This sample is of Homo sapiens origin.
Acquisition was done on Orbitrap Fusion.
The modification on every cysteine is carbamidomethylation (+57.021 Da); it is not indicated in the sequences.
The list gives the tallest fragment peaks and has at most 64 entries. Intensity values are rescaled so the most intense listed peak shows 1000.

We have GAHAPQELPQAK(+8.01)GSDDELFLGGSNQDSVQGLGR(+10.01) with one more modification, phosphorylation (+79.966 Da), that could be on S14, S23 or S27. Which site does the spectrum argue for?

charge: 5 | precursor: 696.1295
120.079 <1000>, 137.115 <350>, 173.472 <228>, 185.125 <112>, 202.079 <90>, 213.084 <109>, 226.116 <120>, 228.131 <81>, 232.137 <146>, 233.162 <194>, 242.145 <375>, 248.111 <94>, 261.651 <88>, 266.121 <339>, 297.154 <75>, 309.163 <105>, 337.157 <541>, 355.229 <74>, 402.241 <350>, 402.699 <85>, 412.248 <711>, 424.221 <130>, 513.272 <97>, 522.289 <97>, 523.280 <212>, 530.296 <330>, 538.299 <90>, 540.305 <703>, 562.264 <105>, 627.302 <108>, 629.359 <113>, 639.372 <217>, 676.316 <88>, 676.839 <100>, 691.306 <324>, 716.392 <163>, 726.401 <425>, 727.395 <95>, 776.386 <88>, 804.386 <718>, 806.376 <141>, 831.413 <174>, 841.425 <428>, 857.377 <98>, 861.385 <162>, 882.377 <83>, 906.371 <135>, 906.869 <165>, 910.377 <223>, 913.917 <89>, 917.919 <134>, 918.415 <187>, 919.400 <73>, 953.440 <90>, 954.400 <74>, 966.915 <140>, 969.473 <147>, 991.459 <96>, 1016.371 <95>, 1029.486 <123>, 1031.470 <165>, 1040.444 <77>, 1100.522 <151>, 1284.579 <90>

Ion evidence (b17^2 at 910.377, b18^2 at 966.915 and y13 at 1284.579) fits S14, not S23. The site that agrees with y7 at 726.401, y8 at 841.425 and b17^2 at 910.377 is S14 and not S27. The position is S14, as in GAHAPQELPQAK(+8.01)GS(+79.97)DDELFLGGSNQDSVQGLGR(+10.01).

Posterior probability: 99%
Annotation:
y1: 185.125
y2: 242.145
y3: 355.229
y4: 412.248
y5: 540.305
y6: 639.372
y7: 726.401
y8: 841.425
y9: 969.473
y13: 1284.579
b3: 266.121
b4: 337.157
b6: 562.264
b7: 691.306
b8: 804.386
b8^2: 402.699
b10: 1029.486
b11: 1100.522
b17^2: 910.377
b18^2: 966.915
b19^2: 1040.444
y5-NH3: 523.280
b3-H2O: 248.111
b17-H3PO4^2: 861.385
b18-H3PO4^2: 917.919
b19-H3PO4^2: 991.459
a4: 309.163
a8: 776.386
internal SN: 202.079
internal PQ: 226.116
internal VQ: 228.131
internal APQ: 297.154
imm(F): 120.079
y7 iso1: 727.395
b18-H3PO4^2 iso1: 918.415